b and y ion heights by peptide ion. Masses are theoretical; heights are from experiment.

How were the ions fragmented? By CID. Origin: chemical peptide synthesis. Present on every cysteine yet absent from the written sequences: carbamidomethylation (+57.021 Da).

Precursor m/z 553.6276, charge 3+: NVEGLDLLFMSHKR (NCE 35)
175.119 Th, 0.4 <y1>
214.119 Th, 5.4 <b2>
264.156 Th, 0.1 <y4++>
303.214 Th, 0.1 <y2>
343.161 Th, 1.8 <b3>
400.183 Th, 0.4 <b4>
403.211 Th, 0.4 <y6++>
440.273 Th, 1.4 <y3>
459.753 Th, 0.5 <y7++>
513.267 Th, 0.8 <b5>
516.295 Th, 1.6 <y8++>
527.305 Th, 25.9 <y4>
573.808 Th, 1.6 <y9++>
628.294 Th, 0.3 <b6>
630.350 Th, 1.4 <y10++>
658.861 Th, 17.0 <y11++>
723.382 Th, 100.0 <y12++>
741.378 Th, 0.2 <b7>
742.882 Th, 0.6 <b13++>
772.916 Th, 2.7 <y13++>
805.414 Th, 0.2 <y6>
854.462 Th, 0.2 <b8>
918.498 Th, 0.2 <y7>
1001.530 Th, 0.1 <b9>
1031.582 Th, 0.1 <y8>
1132.571 Th, 0.1 <b10>
1146.609 Th, 0.1 <y9>
1219.603 Th, 0.1 <b11>
1259.693 Th, 0.1 <y10>
1316.714 Th, 0.1 <y11>

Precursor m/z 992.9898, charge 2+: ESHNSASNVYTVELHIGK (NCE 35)
317.218 Th, 6.5 <y3>
354.141 Th, 2.6 <b3>
454.277 Th, 19.3 <y4>
468.184 Th, 8.4 <b4>
530.295 Th, 0.1 <y9++>
545.233 Th, 0.4 <b10++>
555.216 Th, 6.1 <b5>
567.361 Th, 27.7 <y5>
595.757 Th, 0.2 <b11++>
626.253 Th, 12.1 <b6>
645.291 Th, 0.1 <b12++>
680.367 Th, 0.5 <y12++>
696.404 Th, 50.7 <y6>
709.813 Th, 1.3 <b13++>
713.285 Th, 6.8 <b7>
759.402 Th, 1.0 <y14++>
766.355 Th, 1.4 <b14++>
795.472 Th, 20.6 <y7>
816.423 Th, 14.5 <y15++>
827.328 Th, 15.0 <b8>
834.884 Th, 31.6 <b15++>
884.952 Th, 100.0 <y16++>
891.426 Th, 50.7 <b16++>
896.520 Th, 46.5 <y8>
919.937 Th, 33.1 <b17++>
926.396 Th, 47.1 <b9>
928.469 Th, 37.4 <y17++>
1059.583 Th, 97.1 <y9>
1089.460 Th, 27.7 <b10>
1158.652 Th, 24.6 <y10>
1190.507 Th, 8.7 <b11>
1272.695 Th, 32.1 <y11>
1289.576 Th, 26.4 <b12>
1359.727 Th, 66.1 <y12>
1418.618 Th, 26.8 <b13>
1430.764 Th, 32.5 <y13>
1517.796 Th, 41.1 <y14>
1531.702 Th, 31.9 <b14>
1631.839 Th, 28.4 <y15>
1668.761 Th, 13.5 <b15>
1768.898 Th, 0.4 <y16>
1781.845 Th, 4.3 <b16>
1838.867 Th, 0.4 <b17>
1855.930 Th, 0.1 <y17>

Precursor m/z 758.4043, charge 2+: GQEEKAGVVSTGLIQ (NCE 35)
260.160 Th, 13.3 <y2>
315.130 Th, 2.5 <b3>
350.667 Th, 0.1 <b7++>
373.245 Th, 1.2 <y3>
400.201 Th, 0.1 <b8++>
430.266 Th, 6.3 <y4>
444.173 Th, 9.4 <b4>
449.735 Th, 0.1 <b9++>
493.251 Th, 0.2 <b10++>
531.314 Th, 11.6 <y5>
536.822 Th, 1.1 <y11++>
543.775 Th, 1.2 <b11++>
572.267 Th, 14.1 <b5>
572.286 Th, 14.1 <b12++>
601.343 Th, 1.6 <y12++>
618.346 Th, 62.5 <y6>
643.305 Th, 15.0 <b6>
665.864 Th, 8.8 <y13++>
685.370 Th, 25.9 <b14++>
700.326 Th, 9.2 <b7>
717.414 Th, 41.9 <y7>
729.894 Th, 0.4 <y14++>
799.394 Th, 61.6 <b8>
816.483 Th, 4.9 <y8>
873.504 Th, 10.1 <y9>
898.463 Th, 100.0 <b9>
944.541 Th, 12.9 <y10>
985.495 Th, 20.8 <b10>
1072.636 Th, 7.9 <y11>
1086.543 Th, 18.4 <b11>
1143.564 Th, 6.2 <b12>
1201.679 Th, 6.4 <y12>
1256.648 Th, 44.8 <b13>
1330.721 Th, 4.3 <y13>
1369.732 Th, 43.8 <b14>

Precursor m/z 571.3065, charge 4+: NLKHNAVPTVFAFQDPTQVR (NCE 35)
165.101 Th, 0.1 <b4+++>
175.119 Th, 2.2 <y1>
203.115 Th, 0.4 <b5+++>
226.794 Th, 0.9 <b6+++>
228.134 Th, 2.0 <b2>
247.148 Th, 0.5 <b4++>
252.150 Th, 0.4 <y4++>
274.187 Th, 4.6 <y2>
292.168 Th, 0.1 <b8+++>
300.677 Th, 21.4 <y5++>
304.169 Th, 0.6 <b5++>
325.851 Th, 0.5 <b9+++>
339.688 Th, 2.8 <b6++>
356.229 Th, 0.4 <b3>
358.190 Th, 10.5 <y6++>
389.222 Th, 15.2 <b7++>
402.246 Th, 2.5 <y3>
407.896 Th, 2.7 <b11+++>
422.220 Th, 6.6 <y7++>
431.575 Th, 23.7 <b12+++>
437.748 Th, 1.4 <b8++>
480.598 Th, 48.0 <b13+++>
488.272 Th, 2.4 <b9++>
493.288 Th, 1.3 <b4>
503.294 Th, 5.7 <y4>
523.284 Th, 20.5 <b14+++>
531.272 Th, 3.5 <y9++>
537.806 Th, 9.1 <b10++>
600.346 Th, 36.2 <y5>
607.331 Th, 0.8 <b5>
611.341 Th, 11.5 <b11++>
646.859 Th, 100.0 <b12++>
654.341 Th, 1.2 <y11++>
670.346 Th, 6.9 <b18+++>
678.368 Th, 1.0 <b6>
685.697 Th, 3.2 <y18+++>
703.369 Th, 4.8 <b19+++>
704.865 Th, 1.7 <y12++>
715.373 Th, 39.5 <y6>
720.393 Th, 32.4 <b13++>
723.392 Th, 0.7 <y19+++>
753.391 Th, 4.0 <y13++>
777.437 Th, 4.4 <b7>
802.925 Th, 0.8 <y14++>
838.444 Th, 0.6 <y15++>
841.936 Th, 31.8 <b15++>
843.432 Th, 17.5 <y7>
874.489 Th, 0.2 <b8>
890.462 Th, 0.2 <b16++>
895.465 Th, 0.8 <y16++>
975.537 Th, 0.2 <b9>
990.500 Th, 1.6 <y8>
1005.016 Th, 1.6 <b18++>
1054.550 Th, 0.1 <b19++>
1061.537 Th, 0.4 <y9>
1074.605 Th, 0.1 <b10>
1084.584 Th, 0.1 <y19++>

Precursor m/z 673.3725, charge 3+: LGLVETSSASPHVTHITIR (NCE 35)
195.129 Th, 0.3 <y3++>
284.197 Th, 7.9 <b3>
288.203 Th, 0.6 <y2>
320.200 Th, 0.2 <y5++>
383.265 Th, 7.9 <b4>
389.251 Th, 1.5 <y3>
420.259 Th, 0.4 <y7++>
488.788 Th, 2.1 <y8++>
502.335 Th, 1.8 <y4>
512.308 Th, 5.9 <b5>
537.314 Th, 6.2 <y9++>
580.830 Th, 9.5 <y10++>
590.304 Th, 1.8 <b12++>
613.356 Th, 3.8 <b6>
616.349 Th, 22.6 <y11++>
639.394 Th, 3.6 <y5>
659.865 Th, 17.6 <y12++>
690.362 Th, 0.8 <b14++>
700.388 Th, 2.2 <b7>
703.381 Th, 24.6 <y13++>
740.441 Th, 2.8 <y6>
753.905 Th, 47.1 <y14++>
758.891 Th, 1.8 <b15++>
787.420 Th, 3.0 <b8>
815.433 Th, 2.0 <b16++>
818.426 Th, 100.0 <y15++>
839.510 Th, 1.6 <y7>
858.457 Th, 5.1 <b9>
867.960 Th, 47.3 <y16++>
922.499 Th, 1.9 <b18++>
924.502 Th, 7.4 <y17++>
945.489 Th, 2.0 <b10>
953.013 Th, 10.3 <y18++>
976.569 Th, 0.9 <y8>
1042.542 Th, 0.5 <b11>
1073.621 Th, 0.8 <y9>
1160.653 Th, 0.4 <y10>
1179.600 Th, 0.1 <b12>
1231.691 Th, 0.1 <y11>
1278.669 Th, 0.1 <b13>

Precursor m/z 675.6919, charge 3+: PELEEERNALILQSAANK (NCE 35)
227.103 Th, 14.1 <b2>
261.156 Th, 7.3 <y2>
309.664 Th, 3.5 <y6++>
332.193 Th, 13.4 <y3>
340.187 Th, 10.6 <b3>
366.206 Th, 4.7 <y7++>
403.230 Th, 10.1 <y4>
422.748 Th, 5.6 <y8++>
442.211 Th, 4.1 <b7++>
469.229 Th, 9.8 <b4>
479.290 Th, 0.5 <y9++>
490.262 Th, 40.2 <y5>
499.233 Th, 7.7 <b8++>
534.751 Th, 63.9 <b9++>
591.293 Th, 89.3 <b10++>
598.272 Th, 6.3 <b5>
618.321 Th, 69.3 <y6>
647.836 Th, 66.4 <b11++>
649.881 Th, 13.3 <y12++>
704.378 Th, 28.1 <b12++>
714.402 Th, 21.4 <y13++>
727.314 Th, 4.8 <b6>
731.405 Th, 90.4 <y7>
768.407 Th, 30.6 <b13++>
778.923 Th, 22.5 <y14++>
811.923 Th, 17.5 <b14++>
843.444 Th, 30.6 <y15++>
844.489 Th, 76.5 <y8>
847.441 Th, 8.8 <b15++>
882.960 Th, 4.6 <b16++>
883.416 Th, 14.2 <b7>
899.987 Th, 100.0 <y16++>
939.981 Th, 16.9 <b17++>
957.573 Th, 15.9 <y9>
964.508 Th, 16.1 <y17++>
997.458 Th, 4.8 <b8>
1028.610 Th, 2.4 <y10>
1068.496 Th, 11.3 <b9>
1142.653 Th, 1.4 <y11>
1181.580 Th, 18.9 <b10>
1294.664 Th, 8.7 <b11>
1427.797 Th, 0.3 <y13>

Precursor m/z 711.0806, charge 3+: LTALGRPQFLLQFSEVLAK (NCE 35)
215.139 Th, 2.9 <b2>
218.150 Th, 1.9 <y2>
280.176 Th, 0.1 <y5++>
286.176 Th, 1.7 <b3>
306.695 Th, 0.1 <b6++>
323.692 Th, 0.1 <y6++>
331.234 Th, 3.3 <y3>
355.221 Th, 0.8 <b7++>
397.226 Th, 0.8 <y7++>
399.260 Th, 4.1 <b4>
419.251 Th, 0.5 <b8++>
430.302 Th, 3.6 <y4>
456.282 Th, 0.8 <b5>
461.256 Th, 3.9 <y8++>
492.785 Th, 5.4 <b9++>
517.798 Th, 4.1 <y9++>
549.327 Th, 12.6 <b10++>
559.345 Th, 5.1 <y5>
574.340 Th, 1.4 <y10++>
605.869 Th, 31.7 <b11++>
612.383 Th, 5.2 <b6>
646.377 Th, 20.0 <y6>
669.898 Th, 30.4 <b12++>
743.432 Th, 18.2 <b13++>
760.430 Th, 4.7 <y13++>
786.948 Th, 6.3 <b14++>
793.445 Th, 30.0 <y7>
837.494 Th, 2.6 <b8>
838.480 Th, 3.8 <y14++>
851.470 Th, 5.2 <b15++>
866.991 Th, 53.5 <y15++>
901.004 Th, 8.8 <b16++>
921.504 Th, 25.8 <y8>
923.533 Th, 27.6 <y16++>
957.546 Th, 11.2 <b17++>
959.051 Th, 100.0 <y17++>
984.562 Th, 4.6 <b9>
993.065 Th, 7.4 <b18++>
1009.575 Th, 9.3 <y18++>
1034.588 Th, 9.3 <y9>
1097.647 Th, 5.5 <b10>
1147.672 Th, 1.1 <y10>
1210.731 Th, 3.1 <b11>
1294.741 Th, 0.6 <y11>
1338.789 Th, 0.6 <b12>
1519.852 Th, 0.1 <y13>

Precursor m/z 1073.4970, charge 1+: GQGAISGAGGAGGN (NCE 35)
314.146 Th, 1.0 <b4>
318.141 Th, 0.3 <y4>
375.162 Th, 2.6 <y5>
427.230 Th, 1.8 <b5>
432.184 Th, 9.9 <y6>
503.221 Th, 10.5 <y7>
514.262 Th, 7.1 <b6>
560.242 Th, 36.8 <y8>
571.283 Th, 7.0 <b7>
642.321 Th, 29.0 <b8>
647.274 Th, 100.0 <y9>
699.342 Th, 15.6 <b9>
756.363 Th, 20.5 <b10>
760.358 Th, 30.6 <y10>
827.401 Th, 58.7 <b11>
831.396 Th, 9.3 <y11>
884.422 Th, 23.6 <b12>
888.417 Th, 51.7 <y12>
941.444 Th, 44.0 <b13>
1016.476 Th, 1.3 <y13>

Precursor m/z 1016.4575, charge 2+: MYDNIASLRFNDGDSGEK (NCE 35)
295.111 Th, 2.5 <b2>
333.177 Th, 3.2 <y3>
410.138 Th, 2.3 <b3>
420.209 Th, 57.7 <y4>
524.181 Th, 5.8 <b4>
535.236 Th, 4.4 <y5>
592.257 Th, 62.3 <y6>
606.298 Th, 4.4 <b10++>
619.294 Th, 8.7 <y11++>
637.265 Th, 11.2 <b5>
663.319 Th, 10.0 <b11++>
698.329 Th, 11.7 <y13++>
707.284 Th, 13.4 <y7>
708.302 Th, 3.2 <b6>
749.343 Th, 3.4 <b13++>
754.871 Th, 5.9 <y14++>
795.334 Th, 2.3 <b7>
811.892 Th, 100.0 <y15++>
821.327 Th, 11.1 <y8>
850.373 Th, 1.6 <b15++>
869.406 Th, 32.2 <y16++>
878.883 Th, 4.2 <b16++>
908.418 Th, 8.8 <b8>
943.405 Th, 13.1 <b17++>
950.937 Th, 15.4 <y17++>
968.396 Th, 28.2 <y9>
1064.519 Th, 16.9 <b9>
1124.497 Th, 18.5 <y10>
1211.588 Th, 7.2 <b10>
1237.581 Th, 7.9 <y11>
1324.613 Th, 18.7 <y12>
1325.631 Th, 24.2 <b11>
1395.650 Th, 30.5 <y13>
1440.658 Th, 97.7 <b12>
1497.679 Th, 4.8 <b13>
1508.734 Th, 3.9 <y14>
1612.706 Th, 60.8 <b14>
1622.777 Th, 4.3 <y15>
1699.738 Th, 3.1 <b15>
1756.760 Th, 5.9 <b16>
1885.802 Th, 7.6 <b17>
1900.867 Th, 1.6 <y17>

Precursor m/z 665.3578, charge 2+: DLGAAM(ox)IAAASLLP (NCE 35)
229.118 Th, 3.3 <b2>
229.155 Th, 3.3 <y2>
286.140 Th, 0.7 <b3>
342.239 Th, 0.2 <y3>
357.177 Th, 2.5 <b4>
428.214 Th, 1.5 <b5>
429.271 Th, 3.4 <y4>
500.308 Th, 2.9 <y5>
571.345 Th, 5.4 <y6>
575.249 Th, 1.0 <b6>
688.333 Th, 2.7 <b7>
759.371 Th, 3.4 <b8>
830.408 Th, 3.7 <b9>
901.445 Th, 9.1 <b10>
902.502 Th, 4.3 <y9>
973.539 Th, 1.4 <y10>
988.477 Th, 2.0 <b11>
1101.561 Th, 28.8 <b12>
1101.597 Th, 28.8 <y12>
1214.645 Th, 100.0 <b13>
1214.681 Th, 100.0 <y13>